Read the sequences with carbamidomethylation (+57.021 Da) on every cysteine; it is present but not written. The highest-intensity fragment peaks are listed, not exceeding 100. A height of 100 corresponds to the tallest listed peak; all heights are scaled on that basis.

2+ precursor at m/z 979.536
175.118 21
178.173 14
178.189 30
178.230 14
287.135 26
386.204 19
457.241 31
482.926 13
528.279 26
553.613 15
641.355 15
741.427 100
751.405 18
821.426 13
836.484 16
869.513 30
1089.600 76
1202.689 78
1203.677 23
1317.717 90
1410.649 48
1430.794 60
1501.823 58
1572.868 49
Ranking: {"ASQVAALDLGYKPGVEAIR": 0.99}
PTMs: none
Elemental formula: C87H144N24O27
Calculated monoisotopic mass: 1957.0633 Da
Share of listed intensity explained: 79%
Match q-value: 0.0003
Source protein: NADH-ubiquinone oxidoreductase 75 kDa subunit, mitochondrial (NDUFS1, P28331)
Residues: 520-538
Organism: Homo sapiens
Peptide ends: one end was not made by the enzyme
Residues whose order the peaks leave open: A1-Q3, G10-Y11, P13-I18
Fragment annotation: 175.118 -> y1; 741.427 -> y7; 869.513 -> y8; 1089.600 -> y10; 1202.689 -> y11; 1317.717 -> y12; 1430.794 -> y13; 1501.823 -> y14; 1572.868 -> y15; 836.484 -> y16++; 287.135 -> b3; 386.204 -> b4; 457.241 -> b5; 528.279 -> b6; 641.355 -> b7

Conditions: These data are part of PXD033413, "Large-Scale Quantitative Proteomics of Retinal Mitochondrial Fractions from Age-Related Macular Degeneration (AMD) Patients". The sample was taken from Homo sapiens. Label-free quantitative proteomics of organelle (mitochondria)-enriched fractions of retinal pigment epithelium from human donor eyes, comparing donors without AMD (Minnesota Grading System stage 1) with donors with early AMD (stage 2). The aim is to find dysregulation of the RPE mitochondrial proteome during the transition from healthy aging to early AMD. Experimental condition: material: retinal pigment epithelium, organelle-enriched fraction; clinical group: early AMD (Minnesota Grading System stage 2). Proteins were digested with trypsin. Instrument for these spectra: Orbitrap Fusion Lumos.